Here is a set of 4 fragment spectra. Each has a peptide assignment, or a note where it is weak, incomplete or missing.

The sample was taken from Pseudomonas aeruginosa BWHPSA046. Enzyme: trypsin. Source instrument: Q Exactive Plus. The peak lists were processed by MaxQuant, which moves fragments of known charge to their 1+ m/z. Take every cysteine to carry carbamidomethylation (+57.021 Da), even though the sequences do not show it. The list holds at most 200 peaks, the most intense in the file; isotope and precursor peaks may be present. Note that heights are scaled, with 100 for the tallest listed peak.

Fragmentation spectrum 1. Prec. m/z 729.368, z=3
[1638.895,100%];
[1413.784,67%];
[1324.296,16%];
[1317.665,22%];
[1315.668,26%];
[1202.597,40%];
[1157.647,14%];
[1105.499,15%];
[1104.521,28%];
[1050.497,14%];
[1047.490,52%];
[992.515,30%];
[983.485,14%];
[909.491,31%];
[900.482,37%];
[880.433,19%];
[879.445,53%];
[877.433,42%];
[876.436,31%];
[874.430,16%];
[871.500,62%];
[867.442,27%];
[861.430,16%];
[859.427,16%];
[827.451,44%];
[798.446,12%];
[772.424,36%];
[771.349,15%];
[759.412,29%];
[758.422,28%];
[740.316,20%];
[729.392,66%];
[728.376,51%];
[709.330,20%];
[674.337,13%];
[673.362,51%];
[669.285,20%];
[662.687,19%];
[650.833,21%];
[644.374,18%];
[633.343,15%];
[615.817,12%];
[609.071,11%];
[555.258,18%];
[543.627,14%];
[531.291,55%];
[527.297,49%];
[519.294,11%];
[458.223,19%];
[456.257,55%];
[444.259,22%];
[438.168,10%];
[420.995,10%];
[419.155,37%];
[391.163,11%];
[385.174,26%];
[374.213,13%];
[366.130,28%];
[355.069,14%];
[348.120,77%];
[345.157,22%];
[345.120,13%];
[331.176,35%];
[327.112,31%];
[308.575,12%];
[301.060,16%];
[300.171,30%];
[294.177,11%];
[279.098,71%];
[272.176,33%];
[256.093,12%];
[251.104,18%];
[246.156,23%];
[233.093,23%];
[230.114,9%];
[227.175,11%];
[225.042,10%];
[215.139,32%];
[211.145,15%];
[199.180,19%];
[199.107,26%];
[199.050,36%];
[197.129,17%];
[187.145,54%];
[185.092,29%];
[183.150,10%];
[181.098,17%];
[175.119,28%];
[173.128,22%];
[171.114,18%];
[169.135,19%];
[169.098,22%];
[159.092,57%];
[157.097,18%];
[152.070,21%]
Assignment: ILAETIQ[+0.9840]DPVGPEFM[+15.9949]APPSR picked at isotope +1
Match confidence: 85%
Other contenders: none
Formula: C97H153N23O32S
Monoisotopic mass: 2184.0773 Da
Observed mass: 2185.082 Da (M+1 peak)
Residues whose order the peaks leave open: A3-D8, P9-V10, P12-F14, P17-S19
Identified fragments:
- 175.119: y1
- 199.180: a2
- 227.175: b2
- 456.257: y4
- 527.297: y5
- 650.833: y12(2+)
- 674.337: y6
- 867.442: b8-18
- 1047.490: y9
- 1104.521: y10

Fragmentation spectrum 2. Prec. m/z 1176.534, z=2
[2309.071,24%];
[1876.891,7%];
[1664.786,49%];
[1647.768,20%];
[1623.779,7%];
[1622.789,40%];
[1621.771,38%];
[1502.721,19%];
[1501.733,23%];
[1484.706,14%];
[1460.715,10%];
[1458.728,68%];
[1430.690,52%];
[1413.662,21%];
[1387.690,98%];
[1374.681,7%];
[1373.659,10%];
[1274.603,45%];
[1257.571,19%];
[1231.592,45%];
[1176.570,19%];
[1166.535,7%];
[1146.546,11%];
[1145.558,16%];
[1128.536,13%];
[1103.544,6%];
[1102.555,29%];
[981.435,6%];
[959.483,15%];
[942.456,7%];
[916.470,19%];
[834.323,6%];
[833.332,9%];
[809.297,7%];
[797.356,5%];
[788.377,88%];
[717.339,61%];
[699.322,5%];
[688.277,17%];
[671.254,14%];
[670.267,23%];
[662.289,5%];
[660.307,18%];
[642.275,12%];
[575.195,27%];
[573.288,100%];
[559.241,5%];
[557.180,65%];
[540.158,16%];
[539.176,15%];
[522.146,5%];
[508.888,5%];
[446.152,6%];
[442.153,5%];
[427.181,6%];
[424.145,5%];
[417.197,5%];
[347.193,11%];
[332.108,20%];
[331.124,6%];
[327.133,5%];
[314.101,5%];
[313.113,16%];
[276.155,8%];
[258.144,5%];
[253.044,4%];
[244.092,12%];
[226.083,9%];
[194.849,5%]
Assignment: ENSEDIYAGVEWK[+43.0058]AGSPEAEK
Match confidence: 90%
Other contenders: none
Formula: C101H150N26O39
Monoisotopic mass: 2351.0553 Da
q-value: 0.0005
Observed mass: 2351.053 Da
Residues whose order the peaks leave open: E1-N2, E4-D5, G15-S16, P17-E18, E20-K21
Identified fragments:
- 226.083: b2-18
- 244.092: b2
- 258.144: y2-18
- 276.155: y2
- 313.113: b3-18
- 314.101: b3-17
- 331.124: b3
- 332.108: int(SED)
- 347.193: y3
- 427.181: int(PEAE)
- 442.153: b4-18
- 446.152: int(NSED)
- 557.180: b5-18
- 573.288: y5
- 575.195: b5
- 670.267: b6-18
- 671.254: b6-17
- 688.277: b6
- 699.322: y7-18
- 717.339: y7
- 788.377: y8
- 833.332: b7-18
- 834.323: b7-17
- 942.456: y9-17
- 959.483: y9
- 1128.536: y10-17
- 1145.558: y10
- 1257.571: y11-17
- 1274.603: y11
- 1373.659: y12
- 1413.662: y13-17
- 1430.690: y13
- 1484.706: y14-17
- 1501.733: y14
- 1647.768: y15-17
- 1664.786: y15

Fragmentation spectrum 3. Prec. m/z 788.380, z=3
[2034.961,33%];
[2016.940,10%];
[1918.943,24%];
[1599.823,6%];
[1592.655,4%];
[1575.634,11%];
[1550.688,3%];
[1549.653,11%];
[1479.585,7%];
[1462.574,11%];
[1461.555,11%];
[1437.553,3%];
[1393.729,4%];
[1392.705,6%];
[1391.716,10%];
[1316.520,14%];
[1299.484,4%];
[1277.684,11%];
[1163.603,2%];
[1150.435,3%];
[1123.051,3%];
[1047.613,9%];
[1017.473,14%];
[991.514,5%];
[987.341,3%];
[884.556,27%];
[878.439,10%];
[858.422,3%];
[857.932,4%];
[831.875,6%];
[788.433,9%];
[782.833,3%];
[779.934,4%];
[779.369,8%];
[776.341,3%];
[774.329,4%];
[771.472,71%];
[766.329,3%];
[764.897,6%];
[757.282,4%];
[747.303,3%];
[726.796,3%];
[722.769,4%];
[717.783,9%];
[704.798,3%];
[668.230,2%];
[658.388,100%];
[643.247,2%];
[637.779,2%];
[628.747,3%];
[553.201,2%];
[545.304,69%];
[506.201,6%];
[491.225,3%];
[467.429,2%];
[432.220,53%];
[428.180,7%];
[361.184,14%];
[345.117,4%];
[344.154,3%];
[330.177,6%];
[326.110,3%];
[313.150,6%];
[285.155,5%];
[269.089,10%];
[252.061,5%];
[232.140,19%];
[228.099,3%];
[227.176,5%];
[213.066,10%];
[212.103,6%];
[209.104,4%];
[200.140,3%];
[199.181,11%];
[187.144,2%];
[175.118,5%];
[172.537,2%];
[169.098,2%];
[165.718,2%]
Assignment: TGK[+43.0058]DGFDAHNDDYLILLAEGR
Match confidence: 90%
Other contenders: none
Formula: C102H155N29O36
Monoisotopic mass: 2362.1190 Da
Observed mass: 2362.118 Da
Residues whose order the peaks leave open: T1-K3, G5-F6
Identified fragments:
- 175.118: y1
- 199.181: int(LI-28)
- 209.104: int(AH)
- 227.176: int(LI)
- 232.140: y2
- 313.150: b3-17
- 330.177: b3
- 344.154: y3-17
- 361.184: y3
- 428.180: b4-17
- 432.220: y4
- 491.225: int(K[+43.0058]DGF)
- 545.304: y5
- 658.388: y6
- 747.303: b7-17
- 764.897: y13(2+)
- 771.472: y7
- 857.932: y15(2+)
- 884.556: y8
- 1017.473: y18(2+)
- 1047.613: y9
- 1123.051: y20-17(2+)
- 1277.684: y11
- 1299.484: b12-17
- 1316.520: b12
- 1391.716: y12
- 1461.555: b13-18
- 1462.574: b13-17
- 1479.585: b13
- 1575.634: b14-17
- 1592.655: b14
- 1599.823: y14
- 1918.943: y17
- 2016.940: y18-17

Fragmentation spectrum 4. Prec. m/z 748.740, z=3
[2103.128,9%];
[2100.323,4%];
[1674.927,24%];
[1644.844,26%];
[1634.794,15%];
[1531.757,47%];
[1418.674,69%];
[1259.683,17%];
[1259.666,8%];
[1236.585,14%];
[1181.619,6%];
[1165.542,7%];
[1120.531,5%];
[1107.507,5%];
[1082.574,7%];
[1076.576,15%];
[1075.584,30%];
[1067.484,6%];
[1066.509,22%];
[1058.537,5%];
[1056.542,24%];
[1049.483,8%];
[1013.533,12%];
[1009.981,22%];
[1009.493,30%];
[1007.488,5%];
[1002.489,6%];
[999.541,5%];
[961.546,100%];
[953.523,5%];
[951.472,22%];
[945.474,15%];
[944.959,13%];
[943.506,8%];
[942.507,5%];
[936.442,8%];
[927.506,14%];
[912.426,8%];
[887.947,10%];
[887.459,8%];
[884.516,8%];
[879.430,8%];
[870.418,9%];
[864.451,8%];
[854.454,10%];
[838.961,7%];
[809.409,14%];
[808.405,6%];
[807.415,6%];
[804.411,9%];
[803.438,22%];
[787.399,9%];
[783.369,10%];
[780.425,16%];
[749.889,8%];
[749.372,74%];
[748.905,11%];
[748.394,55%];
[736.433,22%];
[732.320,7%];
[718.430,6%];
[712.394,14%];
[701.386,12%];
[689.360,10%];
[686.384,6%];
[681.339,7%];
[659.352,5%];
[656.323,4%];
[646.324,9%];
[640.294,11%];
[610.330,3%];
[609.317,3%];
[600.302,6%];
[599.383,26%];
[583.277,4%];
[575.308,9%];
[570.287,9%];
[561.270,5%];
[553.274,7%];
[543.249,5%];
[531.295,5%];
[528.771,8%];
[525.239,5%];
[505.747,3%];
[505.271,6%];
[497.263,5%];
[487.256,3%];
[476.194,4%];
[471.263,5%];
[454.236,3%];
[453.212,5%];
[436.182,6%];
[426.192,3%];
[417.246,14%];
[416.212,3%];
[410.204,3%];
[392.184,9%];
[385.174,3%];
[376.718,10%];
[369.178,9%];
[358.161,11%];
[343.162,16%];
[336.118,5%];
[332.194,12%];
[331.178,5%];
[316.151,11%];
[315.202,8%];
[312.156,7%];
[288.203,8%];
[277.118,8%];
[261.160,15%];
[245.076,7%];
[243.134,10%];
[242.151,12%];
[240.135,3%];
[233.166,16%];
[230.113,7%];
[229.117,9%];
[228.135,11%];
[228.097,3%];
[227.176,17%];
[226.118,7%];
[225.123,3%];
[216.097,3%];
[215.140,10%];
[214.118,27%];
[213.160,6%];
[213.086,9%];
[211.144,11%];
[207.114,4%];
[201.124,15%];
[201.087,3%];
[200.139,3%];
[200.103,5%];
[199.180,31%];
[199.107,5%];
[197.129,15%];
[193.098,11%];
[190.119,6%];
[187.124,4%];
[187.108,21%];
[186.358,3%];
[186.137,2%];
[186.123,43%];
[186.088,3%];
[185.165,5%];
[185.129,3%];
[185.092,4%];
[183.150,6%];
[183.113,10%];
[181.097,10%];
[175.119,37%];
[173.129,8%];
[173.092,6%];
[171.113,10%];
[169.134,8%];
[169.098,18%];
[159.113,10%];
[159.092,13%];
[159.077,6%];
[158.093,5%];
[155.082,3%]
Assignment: no reliable match
Observed mass: 2243.198 Da